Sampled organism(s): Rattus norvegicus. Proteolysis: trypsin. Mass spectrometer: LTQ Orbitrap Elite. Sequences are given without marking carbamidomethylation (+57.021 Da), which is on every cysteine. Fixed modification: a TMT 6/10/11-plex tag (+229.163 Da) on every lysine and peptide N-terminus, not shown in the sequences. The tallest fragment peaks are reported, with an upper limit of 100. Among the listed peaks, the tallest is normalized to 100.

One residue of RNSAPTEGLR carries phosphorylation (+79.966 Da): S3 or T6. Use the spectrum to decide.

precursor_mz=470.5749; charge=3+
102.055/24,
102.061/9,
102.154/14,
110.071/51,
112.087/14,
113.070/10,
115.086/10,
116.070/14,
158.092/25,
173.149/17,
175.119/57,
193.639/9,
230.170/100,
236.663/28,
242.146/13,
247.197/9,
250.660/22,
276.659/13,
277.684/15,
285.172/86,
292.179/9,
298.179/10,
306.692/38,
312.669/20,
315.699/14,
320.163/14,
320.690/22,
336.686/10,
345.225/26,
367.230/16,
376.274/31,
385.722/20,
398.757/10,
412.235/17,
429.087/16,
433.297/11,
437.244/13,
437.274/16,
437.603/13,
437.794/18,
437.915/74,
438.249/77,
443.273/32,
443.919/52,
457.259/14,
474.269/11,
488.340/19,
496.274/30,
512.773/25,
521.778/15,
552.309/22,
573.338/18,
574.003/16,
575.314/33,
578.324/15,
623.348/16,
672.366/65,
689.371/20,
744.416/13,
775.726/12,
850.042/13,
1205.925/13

The ion evidence from y6²⁺ at 336.686, y5 at 575.314 and y6 at 672.366 matches a modified S3 and not a modification on T6. site: S3 | peptide: RNS(ph)APTEGLR.

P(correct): 0.99
Assignments: {"102.055": "imm. E", "112.087": "imm. R-NH3", "158.092": "y1-NH3", "175.119": "y1", "193.639": "b1²⁺", "230.170": "whole tag", "242.146": "b2-NH3²⁺", "250.660": "b2²⁺", "285.172": "b3-H3PO4²⁺", "320.690": "b4-H3PO4²⁺", "336.686": "y6²⁺", "345.225": "y3", "437.915": "precursor-H3PO4³⁺", "438.249": "precursor-H3PO4³⁺ iso1", "474.269": "y4", "512.773": "b8-H3PO4²⁺", "575.314": "y5", "672.366": "y6"}